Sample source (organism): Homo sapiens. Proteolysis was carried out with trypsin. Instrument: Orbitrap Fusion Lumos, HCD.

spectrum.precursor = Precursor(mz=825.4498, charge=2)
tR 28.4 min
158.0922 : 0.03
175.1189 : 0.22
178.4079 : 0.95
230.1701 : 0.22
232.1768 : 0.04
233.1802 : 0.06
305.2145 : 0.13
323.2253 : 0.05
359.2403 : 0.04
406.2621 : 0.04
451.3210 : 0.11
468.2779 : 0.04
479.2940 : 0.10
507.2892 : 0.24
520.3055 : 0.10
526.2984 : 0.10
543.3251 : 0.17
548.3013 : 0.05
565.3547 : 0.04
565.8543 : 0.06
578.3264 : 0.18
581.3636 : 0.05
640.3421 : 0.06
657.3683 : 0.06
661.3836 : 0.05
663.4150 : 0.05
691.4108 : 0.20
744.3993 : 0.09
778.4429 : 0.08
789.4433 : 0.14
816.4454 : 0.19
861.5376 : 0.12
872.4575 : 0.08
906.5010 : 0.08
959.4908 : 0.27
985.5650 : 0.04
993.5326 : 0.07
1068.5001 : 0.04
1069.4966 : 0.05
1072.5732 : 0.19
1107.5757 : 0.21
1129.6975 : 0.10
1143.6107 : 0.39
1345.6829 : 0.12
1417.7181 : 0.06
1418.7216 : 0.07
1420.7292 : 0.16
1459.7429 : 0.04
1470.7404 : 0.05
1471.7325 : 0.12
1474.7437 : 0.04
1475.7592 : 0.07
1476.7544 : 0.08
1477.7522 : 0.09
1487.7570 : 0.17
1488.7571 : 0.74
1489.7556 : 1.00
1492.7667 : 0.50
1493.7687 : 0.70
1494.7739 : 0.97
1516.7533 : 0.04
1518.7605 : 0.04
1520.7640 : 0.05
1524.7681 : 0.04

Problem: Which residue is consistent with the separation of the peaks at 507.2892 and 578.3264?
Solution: Between the peaks lies a gap of 71.0372, matching alanine (A), for which the residue mass is 71.0371.

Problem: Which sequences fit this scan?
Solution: [TMTpro]-W[Oxidation]ALSQSNPSALR
Est. probability: 90%
Also possible: none in contention

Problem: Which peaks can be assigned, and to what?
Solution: 158.0922 -> y1-NH3, 175.1189 -> y1, 305.2145 -> intact tag, 359.2403 -> y3, 479.2940 -> a1, 507.2892 -> b1, 526.2984 -> y5-NH3, 543.3251 -> y5, 578.3264 -> b2, 640.3421 -> y6-NH3, 657.3683 -> y6, 663.4150 -> a3, 691.4108 -> b3, 744.3993 -> y7, 778.4429 -> b4, 816.4454 -> precursor-H2O++, 872.4575 -> y8, 906.5010 -> b5, 959.4908 -> y9, 993.5326 -> b6, 1072.5732 -> y10, 1107.5757 -> b7, 1143.6107 -> y11, 1345.6829 -> b10-NH3

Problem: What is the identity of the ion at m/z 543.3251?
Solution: Identity of m/z 543.3251: y5 - the last 5 residues (PSALR), charge 1+.

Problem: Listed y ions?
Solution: y1, y3, y5, y6, y7, y8, y9, y10 and y11.

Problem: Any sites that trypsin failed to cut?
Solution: None were missed.

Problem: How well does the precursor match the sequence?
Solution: The deviation from the calculated m/z of 825.4502 is -0.4 ppm.